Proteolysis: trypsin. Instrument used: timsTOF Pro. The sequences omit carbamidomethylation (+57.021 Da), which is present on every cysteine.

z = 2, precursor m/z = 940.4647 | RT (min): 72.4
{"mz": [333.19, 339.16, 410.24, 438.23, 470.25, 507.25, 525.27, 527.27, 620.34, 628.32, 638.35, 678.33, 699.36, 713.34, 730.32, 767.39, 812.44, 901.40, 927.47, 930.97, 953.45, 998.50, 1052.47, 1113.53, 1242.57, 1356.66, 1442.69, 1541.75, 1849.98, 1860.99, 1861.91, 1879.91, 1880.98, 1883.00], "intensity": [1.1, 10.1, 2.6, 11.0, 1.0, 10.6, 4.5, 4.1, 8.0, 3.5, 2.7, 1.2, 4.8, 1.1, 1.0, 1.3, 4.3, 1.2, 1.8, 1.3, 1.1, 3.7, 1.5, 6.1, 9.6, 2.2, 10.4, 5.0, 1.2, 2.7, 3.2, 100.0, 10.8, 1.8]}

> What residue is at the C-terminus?
Lysine, i.e. K.

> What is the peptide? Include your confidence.
[Gln->pyro-Glu]-QQVVSIEDADLATGHWK
Estimated confidence: almost certain, 99%

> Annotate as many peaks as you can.
y2+ 333.19, y3+ 470.25, y4+ 527.27, y5+ 628.32, y6+ 699.36, y7+ 812.44, y8+ 927.47, y9+ 998.50, y10+ 1113.53, y11+ 1242.57, y12++ 678.33, y13+ 1442.69, y14+ 1541.75, b3+ 339.16, b4+ 438.23, b5+ 525.27, b6+ 638.35, b7+ 767.39, b9+ 953.45, y13-NH3++ 713.34, b5-H2O+ 507.25, b6-H2O+ 620.34, a4+ 410.24, precursor+ 1879.91

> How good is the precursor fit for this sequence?
Theory gives m/z 940.4629; the error is then +1.9 ppm.

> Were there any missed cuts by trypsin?
There are none.

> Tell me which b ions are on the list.
b3, b4, b5, b6, b7 and b9.

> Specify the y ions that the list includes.
y2, y3, y4, y5, y6, y7, y8, y9, y10, y11, y12, y13 and y14.